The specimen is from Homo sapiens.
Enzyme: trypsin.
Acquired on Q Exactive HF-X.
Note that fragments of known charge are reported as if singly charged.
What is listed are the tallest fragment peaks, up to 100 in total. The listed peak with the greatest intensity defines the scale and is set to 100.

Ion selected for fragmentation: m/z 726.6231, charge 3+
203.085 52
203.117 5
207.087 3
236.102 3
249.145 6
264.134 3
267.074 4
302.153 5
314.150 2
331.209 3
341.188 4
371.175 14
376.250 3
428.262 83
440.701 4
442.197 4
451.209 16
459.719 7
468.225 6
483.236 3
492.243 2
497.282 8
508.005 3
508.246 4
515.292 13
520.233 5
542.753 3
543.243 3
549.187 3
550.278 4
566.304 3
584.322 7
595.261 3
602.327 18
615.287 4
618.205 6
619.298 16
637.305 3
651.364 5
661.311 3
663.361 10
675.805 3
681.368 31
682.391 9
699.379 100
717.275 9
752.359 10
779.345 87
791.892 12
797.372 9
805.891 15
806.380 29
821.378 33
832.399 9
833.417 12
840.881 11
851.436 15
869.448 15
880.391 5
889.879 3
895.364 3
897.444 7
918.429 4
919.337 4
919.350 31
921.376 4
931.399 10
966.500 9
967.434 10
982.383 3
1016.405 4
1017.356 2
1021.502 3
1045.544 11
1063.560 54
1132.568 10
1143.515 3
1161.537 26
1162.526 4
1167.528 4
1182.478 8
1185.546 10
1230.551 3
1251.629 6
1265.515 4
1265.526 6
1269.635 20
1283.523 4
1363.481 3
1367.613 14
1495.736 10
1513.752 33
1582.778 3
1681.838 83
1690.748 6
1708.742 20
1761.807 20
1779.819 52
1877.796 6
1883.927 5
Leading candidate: AMVS[+79.9663]PFHS[+79.9663]PPST[+79.9663]PSSPGVR
Probability: 0.70
Not ruled out: AMVS[+79.9663]PFHS[+79.9663]PPSTPSS[+79.9663]PGVR (prob. 0.25)
Organism: Homo sapiens
Precursor neutral mass: 2176.847 Da
Fragment assignments, taking the likeliest candidate: b2 at 203.085, y5-H2O 2+ at 249.145, int. VS[+79.9663] at 267.074, b3 at 302.153, y3 at 331.209, y7-H2O 2+ at 341.188, b4-H3PO4 at 371.175, y4 at 428.262, y8 2+ at 440.701, b5-H3PO4 at 468.225, y5-H2O at 497.282, y5 at 515.292, int. S[+79.9663]PFH at 549.187, y6-H2O at 584.322, y6 at 602.327, y7-H2O at 681.368, y7 at 699.379, b7-H3PO4 at 752.359, y15-H3PO4 2+ at 806.380, y9-H3PO4 at 869.448, y8 at 880.391, y16-H3PO4 2+ at 889.879, b8-H3PO4 at 919.350, y10-H3PO4 at 966.500, y9 at 967.434, b9-H3PO4 at 1016.405, y11-H3PO4 at 1063.560, y11-H2O at 1143.515, y11 at 1161.537, y12-H3PO4 at 1230.551, y13-H3PO4 at 1367.613, y17-H3PO4 at 1877.796